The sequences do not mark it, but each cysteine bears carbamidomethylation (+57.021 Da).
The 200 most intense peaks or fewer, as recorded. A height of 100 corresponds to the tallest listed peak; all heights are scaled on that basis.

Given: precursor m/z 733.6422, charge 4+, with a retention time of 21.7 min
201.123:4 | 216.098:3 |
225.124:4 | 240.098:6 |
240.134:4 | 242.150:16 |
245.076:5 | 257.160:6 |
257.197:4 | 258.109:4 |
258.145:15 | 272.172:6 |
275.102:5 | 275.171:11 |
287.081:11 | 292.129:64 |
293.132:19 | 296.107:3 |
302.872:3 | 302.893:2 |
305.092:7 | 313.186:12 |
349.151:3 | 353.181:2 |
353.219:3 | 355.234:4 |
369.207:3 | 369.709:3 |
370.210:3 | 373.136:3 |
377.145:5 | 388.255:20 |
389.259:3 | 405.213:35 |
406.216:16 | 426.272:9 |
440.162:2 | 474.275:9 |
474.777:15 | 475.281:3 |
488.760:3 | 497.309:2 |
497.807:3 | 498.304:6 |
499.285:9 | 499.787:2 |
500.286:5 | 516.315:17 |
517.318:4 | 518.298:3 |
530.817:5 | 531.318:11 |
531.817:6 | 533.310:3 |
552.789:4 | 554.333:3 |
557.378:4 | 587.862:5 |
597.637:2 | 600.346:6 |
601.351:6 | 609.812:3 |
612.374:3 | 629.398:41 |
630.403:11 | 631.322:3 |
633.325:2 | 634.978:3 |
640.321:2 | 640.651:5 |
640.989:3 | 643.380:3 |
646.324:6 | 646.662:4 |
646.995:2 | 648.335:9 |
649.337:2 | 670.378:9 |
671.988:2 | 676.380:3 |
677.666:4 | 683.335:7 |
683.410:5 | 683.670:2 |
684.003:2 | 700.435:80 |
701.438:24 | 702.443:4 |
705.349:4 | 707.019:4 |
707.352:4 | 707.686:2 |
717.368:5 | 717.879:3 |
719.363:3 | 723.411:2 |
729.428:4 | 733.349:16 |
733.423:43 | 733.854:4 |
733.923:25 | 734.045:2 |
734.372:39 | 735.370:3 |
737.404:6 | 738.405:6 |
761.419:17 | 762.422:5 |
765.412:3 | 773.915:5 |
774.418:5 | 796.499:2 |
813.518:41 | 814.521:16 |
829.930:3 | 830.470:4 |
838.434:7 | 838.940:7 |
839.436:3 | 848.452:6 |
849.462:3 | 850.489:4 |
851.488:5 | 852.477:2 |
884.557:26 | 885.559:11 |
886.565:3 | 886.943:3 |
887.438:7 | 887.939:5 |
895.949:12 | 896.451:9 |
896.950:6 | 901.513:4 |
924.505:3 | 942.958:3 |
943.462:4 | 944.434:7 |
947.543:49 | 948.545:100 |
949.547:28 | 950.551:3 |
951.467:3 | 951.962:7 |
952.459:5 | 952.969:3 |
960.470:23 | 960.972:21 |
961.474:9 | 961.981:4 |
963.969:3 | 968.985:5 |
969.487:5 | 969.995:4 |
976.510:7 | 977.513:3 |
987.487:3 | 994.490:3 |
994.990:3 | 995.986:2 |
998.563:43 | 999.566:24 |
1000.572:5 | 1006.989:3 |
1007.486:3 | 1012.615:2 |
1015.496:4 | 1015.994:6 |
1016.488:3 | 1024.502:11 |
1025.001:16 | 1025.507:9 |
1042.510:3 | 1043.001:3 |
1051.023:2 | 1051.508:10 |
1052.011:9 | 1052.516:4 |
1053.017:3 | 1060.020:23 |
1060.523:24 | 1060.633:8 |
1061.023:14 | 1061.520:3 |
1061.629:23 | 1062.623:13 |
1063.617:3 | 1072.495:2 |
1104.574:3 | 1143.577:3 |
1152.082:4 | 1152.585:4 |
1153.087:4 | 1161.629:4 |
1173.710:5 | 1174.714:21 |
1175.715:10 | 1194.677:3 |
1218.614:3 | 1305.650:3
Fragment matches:
275.171 → y(2)+ +QK
388.255 → y(3)+ +L
516.315 → y(4)+ +Q
629.398 → y(5)+ +L
700.435 → y(6)+ +A
813.518 → y(7)+ +L
884.557 → y(8)+ +A
1012.615 → y(9)+ +Q
257.197 → b(2)+ +KK
533.310 → b(4)+ +EF
648.335 → b(5)+ +D
761.419 → b(6)+ +I
848.452 → b(7)+ +S
976.510 → b(8)+ +Q
488.760 → b(8)++
1104.574 → b(9)+ +Q
552.789 → b(9)++
1218.614 → b(10)+ +N
609.812 → b(10)++
1305.650 → b(11)+ +S
717.368 → b(12)++ +K
773.915 → b(13)++ +I
838.434 → b(14)++ +E
895.949 → b(15)++ +D
597.637 → b(15)+++
960.470 → b(16)++ +E
640.651 → b(16)+++
1024.502 → b(17)++ +Q
683.335 → b(17)+++
1060.020 → b(18)++ +A
707.019 → b(18)+++
1152.082 → b(20)++ +LA
257.160 → y(2)-H2O+
258.145 → y(2)-NH3+
498.304 → y(4)-H2O+
499.285 → y(4)-NH3+
612.374 → y(5)-NH3+
683.410 → y(6)-NH3+
796.499 → y(7)-NH3+
829.930 → b(14)-NH3++
886.943 → b(15)-H2O++
887.438 → b(15)-NH3++
951.467 → b(16)-H2O++
951.962 → b(16)-NH3++
1015.496 → b(17)-H2O++
1015.994 → b(17)-NH3++
1051.023 → b(18)-H2O++
1051.508 → b(18)-NH3++
1143.577 → b(20)-NH3++
733.423 → a(6)+
201.123 → internal IS
216.098 → internal SQ
240.098 → internal EQ-H2O
242.150 → internal LQ
245.076 → internal ED
258.109 → internal EQ
313.186 → internal QAL
355.234 → internal LQL
370.210 → internal QLQ
373.136 → internal DEQ
426.272 → internal LALQ
389.259 → y(3)+ iso1
500.286 → y(4)-NH3+ iso1
517.318 → y(4)+ iso1
630.403 → y(5)+ iso1
640.989 → b(16)+++ iso1
649.337 → b(5)+ iso1
683.670 → b(17)+++ iso1
684.003 → b(17)+++ iso2
701.438 → y(6)+ iso1
702.443 → y(6)+ iso2
707.352 → b(18)+++ iso1
707.686 → b(18)+++ iso2
762.422 → b(6)+ iso1
774.418 → b(13)++ iso1
814.521 → y(7)+ iso1
838.940 → b(14)++ iso1
839.436 → b(14)++ iso2
849.462 → b(7)+ iso1
885.559 → y(8)+ iso1
886.565 → y(8)+ iso2
887.939 → b(15)-NH3++ iso1
896.451 → b(15)++ iso1
896.950 → b(15)++ iso2
952.459 → b(16)-NH3++ iso1
952.969 → b(16)-NH3++ iso2
960.972 → b(16)++ iso1
961.474 → b(16)++ iso2
961.981 → b(16)++ iso3
977.513 → b(8)+ iso1
1016.488 → b(17)-NH3++ iso1
1025.001 → b(17)++ iso1
1025.507 → b(17)++ iso2
1052.011 → b(18)-NH3++ iso1
1052.516 → b(18)-NH3++ iso2
1053.017 → b(18)-NH3++ iso3
1060.523 → b(18)++ iso1
1061.023 → b(18)++ iso2
1061.520 → b(18)++ iso3
1152.585 → b(20)++ iso1
1153.087 → b(20)++ iso2
Best match: KKEFDISQQNSKIEDEQALALQLQK (99%)
Modified residues: none; Formula: C127H211N35O44; Share of listed intensity explained: 51%; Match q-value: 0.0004; Taxon: Mus musculus; Residues whose order the peaks leave open: E3-F4, Q24-K25
Another precursor seems to contribute: YQILPLHSQIPR/2 at m/z 732.92, with y(2)+ 272.172, b(2)+ 292.129, b(3)+ 405.213, b(4)+ 518.298, y(5)+ 600.346, y(6)+ 737.404, y(7)+ 850.489, y(8)+ 947.543, y(9)+ 1060.633, y(10)+ 1173.710

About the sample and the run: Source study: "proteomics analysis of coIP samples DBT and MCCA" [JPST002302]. The origin of the sample is Mus musculus. Conditions of this sample: treatment: IgG control pull-down. Proteolytic enzyme: trypsin. For these measurements the instrument was Q Exactive and fragmentation was done by HCD.